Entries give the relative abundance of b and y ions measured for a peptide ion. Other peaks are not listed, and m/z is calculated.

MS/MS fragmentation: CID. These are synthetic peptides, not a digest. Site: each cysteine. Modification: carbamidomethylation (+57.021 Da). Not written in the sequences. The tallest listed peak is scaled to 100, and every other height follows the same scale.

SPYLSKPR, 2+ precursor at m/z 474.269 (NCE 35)
175.1190	3	y_1
185.0921	7	b_2
244.1530	3	y_4^2
272.1717	17	y_2
300.6950	3	y_5^2
348.1554	28	b_3
382.2267	68	y_6^2
400.2667	17	y_3
430.7531	49	y_7^2
461.2395	18	b_4
487.2987	100	y_4
548.2715	6	b_5
600.3828	62	y_5
676.3665	7	b_6
763.4461	38	y_6

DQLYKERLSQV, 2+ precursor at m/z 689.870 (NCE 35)
244.0928	32	b_2
246.1448	2	y_2
333.1768	3	y_3
357.1768	25	b_3
430.2534	4	y_7^2
446.2609	2	y_4
467.2431	3	b_7^2
511.7851	11	y_8^2
520.2402	6	b_4
523.7851	3	b_8^2
567.3011	4	b_9^2
568.3271	33	y_9^2
602.3621	24	y_5
631.3304	32	b_10^2
632.3564	100	y_10^2
648.3351	2	b_5
731.4046	47	y_6
777.3777	11	b_6
859.4996	57	y_7
933.4789	9	b_7
1022.5629	60	y_8
1046.5629	13	b_8
1133.5950	9	b_9
1135.6470	17	y_9

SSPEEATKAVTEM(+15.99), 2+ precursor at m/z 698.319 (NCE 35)
295.0958	4	y_2
396.1435	29	y_3
401.1667	1	b_4
495.2119	5	y_4
530.2093	2	b_5
562.7606	2	y_10^2
566.2490	13	y_5
601.2464	4	b_6
611.2870	100	y_11^2
615.7961	3	b_12^2
654.8030	2	y_12^2
795.3917	9	y_7
830.3890	10	b_8
866.4288	7	y_8
901.4261	5	b_9
995.4714	4	y_9
1000.4946	54	b_10
1101.5422	10	b_11
1124.5140	1	y_10
1230.5848	13	b_12

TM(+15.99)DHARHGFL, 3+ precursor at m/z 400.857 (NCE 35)
132.1019	14	y_1
249.0903	4	b_2
251.0917	1	b_4^2
279.1703	5	y_2
286.6103	2	b_5^2
336.1918	3	y_3
350.6981	3	y_6^2
364.1173	20	b_3
419.2275	35	y_7^2
433.1903	8	b_7^2
461.7010	26	b_8^2
473.2507	3	y_4
476.7410	52	y_8^2
501.1762	2	b_4
535.2352	100	b_9^2
550.2587	27	y_9^2
700.3889	2	y_6

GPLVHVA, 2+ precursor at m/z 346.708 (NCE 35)
155.0815	42	b_2
189.1234	8	y_2
252.6501	3	b_5^2
268.1656	37	b_3
269.6710	14	y_5^2
302.1843	30	b_6^2
318.1974	26	y_6^2
326.1823	25	y_3
367.2340	8	b_4
425.2507	73	y_4
504.2929	14	b_5
538.3348	100	y_5
603.3613	10	b_6

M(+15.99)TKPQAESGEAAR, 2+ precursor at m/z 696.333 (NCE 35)
249.0903	2	b_2
295.6483	4	y_6^2
317.1932	3	y_3
377.1853	4	b_3
395.6881	1	y_8^2
473.7186	1	b_9^2
503.2572	3	y_5
508.2438	5	y_10^2
572.2913	14	y_11^2
590.2892	11	y_6
609.2770	2	b_12^2
673.3338	11	b_6
719.3318	8	y_7
790.3690	8	y_8
802.3763	5	b_7
918.4276	2	y_9
1015.4803	100	y_10
1075.4724	3	b_10
1143.5753	2	y_11

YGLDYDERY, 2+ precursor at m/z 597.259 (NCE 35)
182.0812	1	y_1
221.0921	20	b_2
334.1761	12	b_3
338.1823	8	y_2
373.1612	1	y_5^2
430.6747	4	y_6^2
449.2031	38	b_4
467.2249	41	y_3
487.2167	20	y_7^2
506.7222	16	b_8^2
515.7274	4	y_8^2
582.2518	45	y_4
612.2664	8	b_5
727.2933	20	b_6
745.3151	76	y_5
856.3359	3	b_7
860.3421	100	y_6
973.4261	28	y_7
1012.4371	7	b_8
1030.4476	25	y_8